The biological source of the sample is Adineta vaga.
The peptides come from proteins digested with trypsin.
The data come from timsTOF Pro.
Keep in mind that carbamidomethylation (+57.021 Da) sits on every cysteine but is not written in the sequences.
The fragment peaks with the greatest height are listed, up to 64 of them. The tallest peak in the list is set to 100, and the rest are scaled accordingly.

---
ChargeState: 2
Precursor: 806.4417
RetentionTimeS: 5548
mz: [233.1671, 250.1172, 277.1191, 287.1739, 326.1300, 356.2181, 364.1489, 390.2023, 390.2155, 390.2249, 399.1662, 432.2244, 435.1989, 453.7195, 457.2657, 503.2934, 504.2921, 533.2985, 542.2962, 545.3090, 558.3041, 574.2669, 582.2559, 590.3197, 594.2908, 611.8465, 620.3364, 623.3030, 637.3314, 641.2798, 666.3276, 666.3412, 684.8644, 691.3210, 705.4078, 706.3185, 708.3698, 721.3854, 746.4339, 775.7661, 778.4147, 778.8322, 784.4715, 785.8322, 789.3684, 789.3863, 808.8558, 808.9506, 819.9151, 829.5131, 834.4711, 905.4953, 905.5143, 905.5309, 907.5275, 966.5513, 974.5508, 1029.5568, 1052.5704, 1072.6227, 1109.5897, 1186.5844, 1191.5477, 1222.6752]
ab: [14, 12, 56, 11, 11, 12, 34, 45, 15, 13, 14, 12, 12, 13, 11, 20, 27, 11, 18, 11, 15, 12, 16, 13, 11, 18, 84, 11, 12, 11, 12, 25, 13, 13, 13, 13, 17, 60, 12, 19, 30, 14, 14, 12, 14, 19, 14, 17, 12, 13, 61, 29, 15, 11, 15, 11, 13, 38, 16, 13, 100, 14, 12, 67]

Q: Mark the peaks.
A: 533.2985 y5; 620.3364 y6; 721.3854 y7; 834.4711 y8; 905.5143 y9; 1052.5704 y10; 1109.5897 y11; 1222.6752 y12; 611.8465 y12++; 277.1191 b2; 390.2023 b3; 503.2934 b4; 778.4147 b7; 542.2962 b5-H2O; 974.5508 b9-H2O

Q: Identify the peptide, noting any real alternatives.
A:
- EFLIGFALTSTGSIR, 99%

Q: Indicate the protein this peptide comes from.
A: EF-hand domain-containing protein (XAT740_LOCUS19332, A0A814QIA6, Adineta ricciae), residues 90 to 104; it is shared, with other genes numbering 2.

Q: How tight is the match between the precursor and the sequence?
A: We calculate m/z 806.4407, so the error is +1.3 ppm.